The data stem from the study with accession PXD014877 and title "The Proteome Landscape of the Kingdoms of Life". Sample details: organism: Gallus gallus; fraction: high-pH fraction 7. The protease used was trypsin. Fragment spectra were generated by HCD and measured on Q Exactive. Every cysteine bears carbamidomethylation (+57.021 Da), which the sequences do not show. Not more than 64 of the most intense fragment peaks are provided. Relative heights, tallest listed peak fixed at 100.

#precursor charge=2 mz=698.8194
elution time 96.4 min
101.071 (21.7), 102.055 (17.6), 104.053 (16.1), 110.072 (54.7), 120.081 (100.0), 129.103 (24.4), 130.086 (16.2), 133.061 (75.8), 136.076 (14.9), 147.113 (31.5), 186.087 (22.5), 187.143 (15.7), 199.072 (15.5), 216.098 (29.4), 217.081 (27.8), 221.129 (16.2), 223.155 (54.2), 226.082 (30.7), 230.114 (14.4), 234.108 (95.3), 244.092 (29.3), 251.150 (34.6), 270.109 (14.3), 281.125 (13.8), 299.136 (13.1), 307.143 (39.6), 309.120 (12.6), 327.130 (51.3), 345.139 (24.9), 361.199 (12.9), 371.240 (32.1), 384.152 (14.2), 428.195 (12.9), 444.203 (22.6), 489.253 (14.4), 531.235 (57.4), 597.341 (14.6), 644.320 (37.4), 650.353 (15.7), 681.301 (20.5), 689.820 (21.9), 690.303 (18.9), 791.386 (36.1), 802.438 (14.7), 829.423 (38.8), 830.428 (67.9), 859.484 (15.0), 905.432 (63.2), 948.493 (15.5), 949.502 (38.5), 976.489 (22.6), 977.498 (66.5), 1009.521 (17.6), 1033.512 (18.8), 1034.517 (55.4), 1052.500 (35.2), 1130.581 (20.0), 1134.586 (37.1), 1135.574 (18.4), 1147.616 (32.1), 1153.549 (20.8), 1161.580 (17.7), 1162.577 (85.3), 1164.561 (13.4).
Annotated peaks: y1 = 147.113; y2 = 307.143; y3 = 444.203; y4 = 531.235; y5 = 644.320; y6 = 791.386; y7 = 905.432; y8 = 1052.500; y9 = 1153.549; b2 = 244.092; b3 = 345.139; y1-H2O = 129.103; y1-NH3 = 130.086; b2-H2O = 226.082; b3-H2O = 327.130; a1 = 102.055; a2 = 216.098; parent-H2O++ = 689.820; parent-NH3++ = 690.303; Imm-H = 110.072; Imm-F = 120.081
Peptide matches:
* ENTFNFLSHCK - 0.99
Modified residues: only the fixed ones | Elemental formula: C61H89N17O19S | Calculated monoisotopic mass: 1395.6241 Da | Precursor error: +0.1 ppm | Intensity explained: 39% | Backbone bonds with an ion: 9 of 10 | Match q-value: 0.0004 | Neutral mass: 1395.624 Da